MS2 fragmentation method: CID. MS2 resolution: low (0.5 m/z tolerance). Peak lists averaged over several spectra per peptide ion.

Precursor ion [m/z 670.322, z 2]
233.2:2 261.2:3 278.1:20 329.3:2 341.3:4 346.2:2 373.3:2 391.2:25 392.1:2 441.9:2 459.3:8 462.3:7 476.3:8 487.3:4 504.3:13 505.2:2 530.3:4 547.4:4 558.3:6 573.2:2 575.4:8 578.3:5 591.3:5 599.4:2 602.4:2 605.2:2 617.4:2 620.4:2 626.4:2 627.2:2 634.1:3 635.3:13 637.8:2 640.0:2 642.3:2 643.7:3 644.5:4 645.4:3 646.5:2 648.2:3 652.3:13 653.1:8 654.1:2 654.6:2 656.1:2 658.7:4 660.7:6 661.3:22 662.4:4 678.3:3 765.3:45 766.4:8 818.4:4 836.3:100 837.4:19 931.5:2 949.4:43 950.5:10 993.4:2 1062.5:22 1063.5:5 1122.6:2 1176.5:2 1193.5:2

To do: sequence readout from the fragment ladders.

The precursor has m/z 670.322 and charge 2+, which gives a neutral mass of 1338.629 Da.

y ladder (C-terminus first), start = water + proton (19.018):
y? 462.3: +443.3 = an unread stretch
y? 591.3: +129.0 = E
y? 678.3: +87.0 = S
y? 765.3: +87.0 = S
y? 836.3: +71.0 = A
y? 949.4: +113.1 = L/I
y? 1062.5: +113.1 = L/I
The gap from the last y ion to the whole peptide (MH+) is 277.1, which corresponds to a gap that may be N + Y (this step gives no order)

b series, reading in from the N-terminus, initial value a proton (1.007):
b2 278.1: +277.1 = a gap that may be N + Y (this step gives no order)
b3 391.2: +113.1 = L/I
b4 504.3: +113.1 = L/I
b5 575.4: +71.1 = A
b? 993.4: +418.0 = an unread stretch
b? 1122.6: +129.2 = E
b? 1193.5: +70.9 = A
From the last b ion to the whole peptide (MH+ - H2O): 128.1 = K/Q

b 993.4 plus y 462.3 differs from the neutral mass plus two protons by 115.1 = D

Reading, N- to C-terminus: [277.1]LLASSEDEA(K/Q) (unresolved stretches are given as masses). Each L may be isoleucine.

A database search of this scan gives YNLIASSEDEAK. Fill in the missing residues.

- YN: calculated 277.106, observed 277.1
Its calculated mass is 1338.630 Da, and the precursor gives 1338.629.

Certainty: very strong
Ions assigned: 462.3 (y4); 591.3 (y5); 678.3 (y6); 765.3 (y7); 836.3 (y8); 949.4 (y9); 1062.5 (y10); 278.1 (b2); 391.2 (b3); 504.3 (b4); 575.4 (b5); 993.4 (b9); 1122.6 (b10); 1193.5 (b11); 818.4 (y8-H2O); 931.5 (y9-H2O); 261.2 (b2-NH3); 487.3 (b4-NH3); 558.3 (b5-NH3); 476.3 (a4); 547.4 (a5); 392.1 (b3 M+1); 505.2 (b4 M+1); 766.4 (y7 M+1); 837.4 (y8 M+1); 950.5 (y9 M+1); 1063.5 (y10 M+1)